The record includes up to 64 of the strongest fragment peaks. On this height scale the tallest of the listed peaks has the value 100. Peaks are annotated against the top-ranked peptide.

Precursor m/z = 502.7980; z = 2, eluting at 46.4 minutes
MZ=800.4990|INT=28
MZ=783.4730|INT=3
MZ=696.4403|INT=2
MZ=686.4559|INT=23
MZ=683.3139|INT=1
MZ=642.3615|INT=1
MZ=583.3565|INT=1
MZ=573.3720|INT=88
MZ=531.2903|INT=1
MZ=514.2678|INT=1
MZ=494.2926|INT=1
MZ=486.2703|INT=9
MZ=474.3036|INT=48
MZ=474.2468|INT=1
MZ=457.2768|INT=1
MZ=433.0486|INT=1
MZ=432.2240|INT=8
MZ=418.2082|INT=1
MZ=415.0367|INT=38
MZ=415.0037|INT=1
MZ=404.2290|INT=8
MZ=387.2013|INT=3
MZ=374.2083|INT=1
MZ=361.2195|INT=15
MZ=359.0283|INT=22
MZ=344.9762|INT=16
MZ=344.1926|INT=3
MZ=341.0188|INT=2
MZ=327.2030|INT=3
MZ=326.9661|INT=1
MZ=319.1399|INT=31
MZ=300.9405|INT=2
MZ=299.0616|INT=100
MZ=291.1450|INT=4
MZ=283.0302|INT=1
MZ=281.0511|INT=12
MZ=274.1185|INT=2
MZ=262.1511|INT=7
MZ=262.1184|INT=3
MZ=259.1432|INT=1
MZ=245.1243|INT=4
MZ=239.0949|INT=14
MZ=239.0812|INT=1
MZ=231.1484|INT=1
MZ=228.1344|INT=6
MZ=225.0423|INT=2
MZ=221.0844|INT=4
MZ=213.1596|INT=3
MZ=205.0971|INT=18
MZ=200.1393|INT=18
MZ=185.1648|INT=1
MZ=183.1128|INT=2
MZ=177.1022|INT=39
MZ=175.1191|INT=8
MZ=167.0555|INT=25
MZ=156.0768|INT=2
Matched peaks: 175.1191 = y1, 177.1022 = a2, 185.1648 = int IV-CO, 200.1393 = int NI-CO, 205.0971 = b2, 213.1596 = int IV, 228.1344 = int NI, 245.1243 = y2-NH3, 262.1184 = int FN, 262.1511 = y2, 291.1450 = a3, 319.1399 = b3, 327.2030 = int NIV, 344.1926 = y3-NH3, 361.2195 = y3, 404.2290 = a4, 432.2240 = b4, 457.2768 = y4-NH3, 474.3036 = y4, 514.2678 = b5-NH3, 531.2903 = b5, 573.3720 = y5, 686.4559 = y6, 783.4730 = y7-NH3, 800.4990 = y7
Rank 1: GFNIVLVSR, probability 0.50 / GFNLVLVSR, probability 0.50
I/L variants: identical fragment masses.

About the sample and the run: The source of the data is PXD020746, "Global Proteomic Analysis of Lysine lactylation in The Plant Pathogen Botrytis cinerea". Experimental condition: organism: Botrytis cinerea; strain: B05.10; material: mycelium; genotype: wild type; medium: YEPD; extract: anti-lactyllysine enriched tryptic peptides. Proteins were digested with trypsin. Fragment spectra were generated by HCD and measured on Q Exactive HF.